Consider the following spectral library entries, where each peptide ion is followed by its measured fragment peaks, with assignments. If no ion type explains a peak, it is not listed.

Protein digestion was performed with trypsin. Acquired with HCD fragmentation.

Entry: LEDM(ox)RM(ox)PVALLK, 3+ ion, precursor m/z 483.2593
102.055	15	immonium E
129.102	71	y1-H2O
130.086	52	y1-NH3
147.113	94	y1
169.132	7	internal PV-CO
185.128	7	internal AL
197.129	14	internal PV
215.139	100	a2
242.186	12	y2-H2O
243.133	44	b2
260.196	50	y2
268.165	9	internal PVA
358.161	5	b3
373.280	14	y3
404.669	7	b6++
444.316	17	y4
513.811	6	y9-CH4SO++
545.805	6	y9++
635.844	17	y11-CH4SO++
640.441	18	y6
667.841	9	y11++
723.478	6	y7-CH4SO
1011.488	15	b9-CH4SO
1075.487	13	b9
ID confidence: 99%